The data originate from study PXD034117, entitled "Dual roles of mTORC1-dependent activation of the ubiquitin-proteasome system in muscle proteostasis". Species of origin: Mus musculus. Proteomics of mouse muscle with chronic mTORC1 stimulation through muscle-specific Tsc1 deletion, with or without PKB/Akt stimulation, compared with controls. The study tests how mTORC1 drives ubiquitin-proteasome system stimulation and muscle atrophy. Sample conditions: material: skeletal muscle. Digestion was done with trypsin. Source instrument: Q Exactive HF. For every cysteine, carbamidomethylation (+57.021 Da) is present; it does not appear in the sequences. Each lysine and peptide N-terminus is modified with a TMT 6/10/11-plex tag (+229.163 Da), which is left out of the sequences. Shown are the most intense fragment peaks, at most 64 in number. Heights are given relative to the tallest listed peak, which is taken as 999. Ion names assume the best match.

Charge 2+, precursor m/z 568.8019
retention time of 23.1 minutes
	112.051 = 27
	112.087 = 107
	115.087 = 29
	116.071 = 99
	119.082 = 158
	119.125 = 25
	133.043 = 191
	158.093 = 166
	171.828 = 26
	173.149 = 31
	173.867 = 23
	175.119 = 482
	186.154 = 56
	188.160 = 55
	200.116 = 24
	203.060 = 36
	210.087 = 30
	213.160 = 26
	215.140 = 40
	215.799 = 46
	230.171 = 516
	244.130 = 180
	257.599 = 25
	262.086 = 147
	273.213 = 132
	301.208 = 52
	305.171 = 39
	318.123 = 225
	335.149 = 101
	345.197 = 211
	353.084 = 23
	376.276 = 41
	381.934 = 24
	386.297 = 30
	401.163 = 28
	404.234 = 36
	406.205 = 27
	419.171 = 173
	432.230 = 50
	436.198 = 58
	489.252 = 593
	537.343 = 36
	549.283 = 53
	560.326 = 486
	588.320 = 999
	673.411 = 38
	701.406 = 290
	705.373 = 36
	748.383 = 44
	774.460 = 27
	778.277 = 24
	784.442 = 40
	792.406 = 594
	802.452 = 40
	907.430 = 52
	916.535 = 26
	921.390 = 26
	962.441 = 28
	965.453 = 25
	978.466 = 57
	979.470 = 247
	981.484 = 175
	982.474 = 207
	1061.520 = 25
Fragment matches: [(112.087, "immonium R-NH3"), (133.043, "immonium C(cam)"), (158.093, "y1-NH3"), (175.119, "y1"), (213.160, "int. VI"), (215.140, "int. IT"), (230.171, "intact tag"), (244.130, "int. SGV"), (262.086, "int. TC"), (318.123, "y2-NH3"), (335.149, "y2"), (345.197, "b1"), (404.234, "a2"), (419.171, "y3-NH3"), (432.230, "b2"), (436.198, "y3"), (489.252, "b3"), (549.283, "y4"), (560.326, "a4"), (588.320, "b4"), (673.411, "a5"), (701.406, "b5"), (705.373, "y6"), (774.460, "a6"), (784.442, "b6-H2O"), (792.406, "y7"), (802.452, "b6")]
Peptide matches:
* DSGVITCR 99%
Elemental formula: C43[13C]4H82N13[15N]O16S; Monoisotopic mass: 1135.5858 Da; Precursor error: +3.0 ppm; Share of listed intensity explained: 74%; Cleavages seen: 7 of 7; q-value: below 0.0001; Source protein: Titin (Ttn, A2ASS6); Order not shown by the fragments: none